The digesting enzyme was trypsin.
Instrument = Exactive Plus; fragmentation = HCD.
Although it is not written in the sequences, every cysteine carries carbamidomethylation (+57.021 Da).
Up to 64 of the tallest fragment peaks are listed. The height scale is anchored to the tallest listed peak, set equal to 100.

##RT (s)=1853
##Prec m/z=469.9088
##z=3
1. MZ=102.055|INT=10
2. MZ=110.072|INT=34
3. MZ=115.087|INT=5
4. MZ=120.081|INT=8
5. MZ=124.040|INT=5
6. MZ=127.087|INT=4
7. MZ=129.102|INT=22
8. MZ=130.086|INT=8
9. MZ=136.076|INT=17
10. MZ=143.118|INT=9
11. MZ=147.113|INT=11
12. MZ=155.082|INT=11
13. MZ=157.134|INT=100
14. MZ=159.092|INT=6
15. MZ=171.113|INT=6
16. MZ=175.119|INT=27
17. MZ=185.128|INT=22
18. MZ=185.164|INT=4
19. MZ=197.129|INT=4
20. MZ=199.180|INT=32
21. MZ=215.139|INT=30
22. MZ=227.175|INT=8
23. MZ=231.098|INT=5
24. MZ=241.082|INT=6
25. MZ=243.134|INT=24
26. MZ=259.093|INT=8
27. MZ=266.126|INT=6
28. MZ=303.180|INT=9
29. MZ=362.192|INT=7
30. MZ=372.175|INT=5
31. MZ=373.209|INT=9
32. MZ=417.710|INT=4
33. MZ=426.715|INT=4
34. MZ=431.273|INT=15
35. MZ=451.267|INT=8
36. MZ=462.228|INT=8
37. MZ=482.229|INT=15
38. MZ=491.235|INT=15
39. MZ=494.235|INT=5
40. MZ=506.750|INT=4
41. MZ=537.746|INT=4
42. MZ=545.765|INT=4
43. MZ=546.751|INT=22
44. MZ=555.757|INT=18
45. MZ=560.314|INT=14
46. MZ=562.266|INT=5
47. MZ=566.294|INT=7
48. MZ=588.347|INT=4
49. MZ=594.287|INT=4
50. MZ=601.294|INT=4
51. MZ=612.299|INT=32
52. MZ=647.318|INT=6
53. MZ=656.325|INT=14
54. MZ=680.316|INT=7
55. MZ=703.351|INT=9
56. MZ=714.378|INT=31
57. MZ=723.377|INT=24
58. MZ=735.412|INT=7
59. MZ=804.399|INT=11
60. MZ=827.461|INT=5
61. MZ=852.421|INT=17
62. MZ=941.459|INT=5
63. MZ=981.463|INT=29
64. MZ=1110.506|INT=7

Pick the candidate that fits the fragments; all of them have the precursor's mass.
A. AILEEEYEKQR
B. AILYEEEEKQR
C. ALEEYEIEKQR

Result: A, AILEEEYEKQR. How many b and y ions match? 14 for A, 8 for B and 6 for C.

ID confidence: 99%
Identified fragments:
- 102.055: imm. E
- 136.076: imm. Y
- 157.134: a2
- 175.119: y1
- 185.128: b2
- 215.139: LE-CO internal
- 231.098: EE-CO internal
- 241.082: EE-H2O internal
- 243.134: LE internal
- 259.093: EE internal
- 303.180: y2
- 362.192: y5 2+
- 372.175: LEE internal
- 417.710: y6-H2O 2+
- 426.715: y6 2+
- 431.273: y3
- 482.229: y7-H2O 2+
- 491.235: y7 2+
- 546.751: y8-H2O 2+
- 555.757: y8 2+
- 560.314: y4
- 612.299: y9 2+
- 723.377: y5
- 852.421: y6
- 981.463: y7
- 1110.506: y8
Another precursor seems to contribute: LILNNPEK/2 at m/z 470.78, with y1 147.113, b2 227.175, y3 373.209, y5 601.294, y6 714.378, y7 827.461